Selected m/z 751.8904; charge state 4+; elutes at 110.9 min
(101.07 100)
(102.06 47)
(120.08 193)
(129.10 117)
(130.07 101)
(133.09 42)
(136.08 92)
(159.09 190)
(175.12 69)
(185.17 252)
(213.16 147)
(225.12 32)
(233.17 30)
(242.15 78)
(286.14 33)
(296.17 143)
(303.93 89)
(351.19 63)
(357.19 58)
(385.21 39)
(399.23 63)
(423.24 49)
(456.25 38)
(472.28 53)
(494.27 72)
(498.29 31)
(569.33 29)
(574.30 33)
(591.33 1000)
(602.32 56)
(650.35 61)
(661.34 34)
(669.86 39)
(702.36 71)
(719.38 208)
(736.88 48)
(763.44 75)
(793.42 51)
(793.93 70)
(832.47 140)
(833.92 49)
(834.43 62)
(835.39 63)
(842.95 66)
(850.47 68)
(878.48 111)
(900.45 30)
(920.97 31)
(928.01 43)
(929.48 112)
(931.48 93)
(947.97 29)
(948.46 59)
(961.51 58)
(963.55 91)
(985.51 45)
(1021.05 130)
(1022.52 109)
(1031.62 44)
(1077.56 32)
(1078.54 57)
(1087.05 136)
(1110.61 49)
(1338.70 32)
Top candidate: KSLYSAISLFNNPMKYWEIQPATFR [99%]
Elemental formula: C141H210N34O37S
Calculated monoisotopic mass: 3003.5317 Da
Cleavages seen: 14 of 24
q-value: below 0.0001
Protein: Asporin (Aspn, Q99MQ4)
Residues: 334-358
Organism: Mus musculus
Order not fixed by the main ion series: K1-A6, P13-Y16, T23-F24
Explained peaks:
175.12: y1+
423.24: y3+
494.27: y4+
591.33: y5+
296.17: y5++
719.38: y6+
832.47: y7+
961.51: y8+
574.30: y9++
833.92: y13++
947.97: y15++
650.35: b6+
763.44: b7+
850.47: b8+
963.55: b9+
1338.70: b12+
669.86: b12++
929.48: b16++
1022.52: b17++
1087.05: b18++
702.36: y6-NH3+
351.19: y6-H2O++
661.34: b12-NH3++
920.97: b16-NH3++
1078.54: b18-NH3++
242.15: IQ internal
357.19: PMK internal
835.39: PMKYWE internal
101.07: immonium Q
102.06: immonium E
120.08: immonium F
136.08: immonium Y
159.09: immonium W
Another precursor seems to contribute: VLADVAVIFSGLHPTNFPVEK, charge 3, m/z 751.75; its peaks: b2+ 213.16, b4+ 399.23, y4+ 472.28, b5+ 498.29, b6+ 569.33, y7+ 834.43, y8+ 931.48

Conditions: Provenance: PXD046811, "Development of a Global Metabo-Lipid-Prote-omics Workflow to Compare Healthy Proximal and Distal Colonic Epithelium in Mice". The analysed material came from Mus musculus. Sample conditions: genotype: wild type; health: healthy. The protease used was trypsin. The spectra come from Q Exactive HF-X, and fragmentation was by HCD.